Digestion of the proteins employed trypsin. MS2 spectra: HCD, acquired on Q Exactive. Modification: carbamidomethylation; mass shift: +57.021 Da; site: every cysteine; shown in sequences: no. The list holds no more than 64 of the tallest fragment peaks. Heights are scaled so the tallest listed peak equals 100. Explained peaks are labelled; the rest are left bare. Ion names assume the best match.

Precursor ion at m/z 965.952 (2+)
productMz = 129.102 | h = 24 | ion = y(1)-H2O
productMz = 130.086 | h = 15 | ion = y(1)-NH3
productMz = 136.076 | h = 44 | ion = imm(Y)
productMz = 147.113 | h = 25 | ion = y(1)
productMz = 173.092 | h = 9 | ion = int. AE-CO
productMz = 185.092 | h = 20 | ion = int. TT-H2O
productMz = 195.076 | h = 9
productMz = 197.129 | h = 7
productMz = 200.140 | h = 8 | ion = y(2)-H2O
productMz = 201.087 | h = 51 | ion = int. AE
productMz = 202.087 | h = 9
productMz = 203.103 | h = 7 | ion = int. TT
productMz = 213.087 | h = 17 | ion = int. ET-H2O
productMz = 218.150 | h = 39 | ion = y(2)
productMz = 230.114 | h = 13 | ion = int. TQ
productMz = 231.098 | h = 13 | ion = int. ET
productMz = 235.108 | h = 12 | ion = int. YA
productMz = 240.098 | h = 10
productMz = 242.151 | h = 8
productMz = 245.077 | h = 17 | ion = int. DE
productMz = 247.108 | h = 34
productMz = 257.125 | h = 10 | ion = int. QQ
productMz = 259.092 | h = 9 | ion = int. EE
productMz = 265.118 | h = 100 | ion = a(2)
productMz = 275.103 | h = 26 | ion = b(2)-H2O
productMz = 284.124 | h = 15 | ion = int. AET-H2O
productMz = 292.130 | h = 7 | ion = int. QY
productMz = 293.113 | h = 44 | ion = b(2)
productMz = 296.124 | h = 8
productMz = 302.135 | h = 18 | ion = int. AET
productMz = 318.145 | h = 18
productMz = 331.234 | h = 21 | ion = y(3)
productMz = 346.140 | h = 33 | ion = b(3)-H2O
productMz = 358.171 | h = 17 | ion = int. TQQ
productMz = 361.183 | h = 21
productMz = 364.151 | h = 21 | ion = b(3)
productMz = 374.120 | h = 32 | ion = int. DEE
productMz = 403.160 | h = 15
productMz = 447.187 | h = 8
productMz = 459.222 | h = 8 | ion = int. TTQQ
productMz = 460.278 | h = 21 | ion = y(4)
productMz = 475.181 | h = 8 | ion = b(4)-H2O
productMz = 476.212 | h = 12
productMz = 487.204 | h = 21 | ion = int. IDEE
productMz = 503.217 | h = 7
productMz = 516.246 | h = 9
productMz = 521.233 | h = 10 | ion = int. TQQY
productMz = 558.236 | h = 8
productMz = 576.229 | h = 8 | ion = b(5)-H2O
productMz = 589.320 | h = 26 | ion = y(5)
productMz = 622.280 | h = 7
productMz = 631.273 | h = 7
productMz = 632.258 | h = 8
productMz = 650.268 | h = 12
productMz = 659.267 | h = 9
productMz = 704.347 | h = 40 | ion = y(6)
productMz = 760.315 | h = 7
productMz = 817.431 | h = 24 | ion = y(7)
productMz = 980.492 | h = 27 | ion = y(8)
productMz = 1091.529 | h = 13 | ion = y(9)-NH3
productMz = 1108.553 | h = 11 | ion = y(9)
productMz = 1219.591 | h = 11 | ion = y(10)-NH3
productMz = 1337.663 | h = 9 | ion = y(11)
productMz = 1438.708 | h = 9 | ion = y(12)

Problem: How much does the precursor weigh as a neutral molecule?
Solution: Applying (m/z − 1.00728) × 2 yields 1929.889 Da.

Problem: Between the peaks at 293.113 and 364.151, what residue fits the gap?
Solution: Spacing 71.038 -> alanine (A), residue mass 71.037.

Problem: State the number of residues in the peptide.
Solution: Its length is 16 residues.

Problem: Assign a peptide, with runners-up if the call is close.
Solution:
- EYAETTQQYIDEEIAK, probability 0.99

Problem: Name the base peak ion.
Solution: It is a(2) at m/z 265.118: the first 2 residues (EY), charge 1+, minus CO.

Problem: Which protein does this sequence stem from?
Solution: ATP-dependent zinc metalloprotease FtsH (ftsH, Q73QH3), residues 587 to 602.

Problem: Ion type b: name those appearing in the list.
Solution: b2 and b3.